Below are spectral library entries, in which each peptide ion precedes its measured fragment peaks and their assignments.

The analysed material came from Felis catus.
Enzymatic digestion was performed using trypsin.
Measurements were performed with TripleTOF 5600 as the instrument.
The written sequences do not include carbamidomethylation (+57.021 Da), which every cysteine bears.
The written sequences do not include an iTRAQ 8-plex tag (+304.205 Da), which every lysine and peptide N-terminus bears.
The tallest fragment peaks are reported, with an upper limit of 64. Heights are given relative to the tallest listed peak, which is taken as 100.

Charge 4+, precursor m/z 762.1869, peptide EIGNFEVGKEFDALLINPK
110.074[40.95];130.067[28.92]
136.078[36.14];139.088[29.59]
141.094[28.92];143.106[33.76]
145.100[40.24];145.110[43.59]
147.114[26.49];149.120[19.27]
157.097[27.98];159.092[28.92]
159.101[21.68];160.091[27.86]
162.097[19.27];163.108[19.27]
175.119[25.39];181.100[21.68]
201.185[100.00];203.182[37.08]
205.193[48.71];212.104[19.27]
219.194[41.19];221.198[54.54]
223.204[36.14];226.084[19.27]
233.134[19.27];243.137[19.27]
305.216[62.64];323.220[17.51]
376.269[27.25];404.270[34.42]
418.295[45.76];419.273[23.00]
434.261[52.98] "b1";435.241[17.51]
440.275[29.56];451.317[97.56] "y1"
547.330[21.68] "b2";548.369[87.32] "y2"
548.395[24.75];549.332[19.32]
619.359[24.78];645.409[17.53]
648.408[31.36];680.375[18.39]
691.411[22.37];714.403[19.27]
718.417[26.54] "b4";752.447[17.56]
818.457[21.73];837.464[21.68]
856.488[18.17] "b10^2+";881.472[24.78]
929.427[23.86];929.498[21.68]
987.505[19.92];994.512[27.83] "b6"
1023.029[25.41] "b13^2+";1035.658[29.56]
1040.476[19.32];1057.533[23.73]
1079.582[21.68] "b14^2+";1136.615[20.63]
How sure: confident